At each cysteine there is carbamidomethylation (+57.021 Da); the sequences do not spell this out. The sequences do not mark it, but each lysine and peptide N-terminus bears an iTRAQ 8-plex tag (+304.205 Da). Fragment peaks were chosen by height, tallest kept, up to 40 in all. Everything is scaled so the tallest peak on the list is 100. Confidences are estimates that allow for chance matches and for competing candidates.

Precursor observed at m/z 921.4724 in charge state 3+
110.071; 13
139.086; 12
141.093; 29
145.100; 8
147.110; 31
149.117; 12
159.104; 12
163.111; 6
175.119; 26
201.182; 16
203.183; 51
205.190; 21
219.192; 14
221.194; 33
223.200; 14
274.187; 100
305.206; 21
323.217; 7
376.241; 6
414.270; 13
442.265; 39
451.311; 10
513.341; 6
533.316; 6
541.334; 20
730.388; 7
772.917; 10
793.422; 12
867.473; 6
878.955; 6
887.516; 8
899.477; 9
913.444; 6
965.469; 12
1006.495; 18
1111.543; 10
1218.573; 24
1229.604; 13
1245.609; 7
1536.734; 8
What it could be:
1. HVHDGDFKPDFENQVDVR	firm
Formula: C108[13C]14H184N34[15N]2O37
Cleavages seen: 9 of 17
Source protein: Putative basement membrane-specific heparan sulfate proteoglycan core protein-like (C7M84_024879, A0A423TZT5)
Organism: Penaeus vannamei
Peak assignments: 110.071 = immonium H, 175.119 = y1, 274.187 = y2, 414.270 = a1, 442.265 = b1, 513.341 = a2, 541.334 = b2, 730.388 = y6, 772.917 = b8^2+, 793.422 = b4, 878.955 = b10^2+, 899.477 = y12^2+, 965.469 = b6, 1006.495 = y8, 1111.543 = y16^2+, 1218.573 = y10

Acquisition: The sample is from Penaeus vannamei. Sample conditions: material: hepatopancreas; treatment: white spot syndrome virus infection; time: 12 h post infection. Protein digestion was performed with trypsin. Recorded on Q Exactive HF.